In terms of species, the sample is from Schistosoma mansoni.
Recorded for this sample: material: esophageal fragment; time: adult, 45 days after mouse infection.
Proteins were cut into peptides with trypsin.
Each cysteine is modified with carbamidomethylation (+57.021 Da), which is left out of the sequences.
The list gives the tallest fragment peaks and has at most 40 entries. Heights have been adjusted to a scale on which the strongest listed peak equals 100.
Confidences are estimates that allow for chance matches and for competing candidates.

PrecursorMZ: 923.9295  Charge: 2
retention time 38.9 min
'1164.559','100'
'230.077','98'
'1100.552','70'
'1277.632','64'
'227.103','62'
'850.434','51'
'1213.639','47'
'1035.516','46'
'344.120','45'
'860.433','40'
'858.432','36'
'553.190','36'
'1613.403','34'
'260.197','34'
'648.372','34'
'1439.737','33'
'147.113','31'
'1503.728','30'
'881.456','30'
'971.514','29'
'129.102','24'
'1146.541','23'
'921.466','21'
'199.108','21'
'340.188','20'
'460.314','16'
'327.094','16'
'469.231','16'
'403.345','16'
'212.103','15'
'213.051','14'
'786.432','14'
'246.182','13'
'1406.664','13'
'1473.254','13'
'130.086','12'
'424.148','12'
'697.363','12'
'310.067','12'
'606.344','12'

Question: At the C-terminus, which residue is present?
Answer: K = lysine.

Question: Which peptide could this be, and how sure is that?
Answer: NDNPEIENANEM(ox)TVLK
Estimated probability: 0.99

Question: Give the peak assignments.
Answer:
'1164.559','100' [y10]
'230.077','98' [b2]
'1100.552','70' [y10-64]
'1277.632','64' [y11]
'227.103','62' [internal-PE]
'850.434','51' [y7]
'1213.639','47' [y11-64]
'1035.516','46' [y9]
'344.120','45' [b3]
'860.433','40' [?]
'858.432','36' [?]
'553.190','36' [b5-17]
'1613.403','34' [?]
'260.197','34' [y2]
'648.372','34' [?]
'1439.737','33' [y13-64]
'147.113','31' [y1]
'1503.728','30' [y13]
'881.456','30' [?]
'971.514','29' [y9-64]
'129.102','24' [y1-18]
'1146.541','23' [y10-18]
'921.466','21' [y8]
'199.108','21' [internal-PE-28]
'340.188','20' [internal-PEI]
'460.314','16' [y4]
'327.094','16' [b3-17]
'469.231','16' [internal-PEIE]
'403.345','16' [?]
'212.103','15' [internal-NP]
'213.051','14' [b2-17]
'786.432','14' [y7-64]
'246.182','13' [?]
'1406.664','13' [?]
'1473.254','13' [?]
'130.086','12' [y1-17]
'424.148','12' [b4-17]
'697.363','12' [?]
'310.067','12' [?]
'606.344','12' [?]

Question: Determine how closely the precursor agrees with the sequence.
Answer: The m/z should be 923.9280 in theory, so the error is +1.6 ppm.

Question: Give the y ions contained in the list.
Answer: y1, y2, y4, y7, y8, y9, y10, y11 and y13.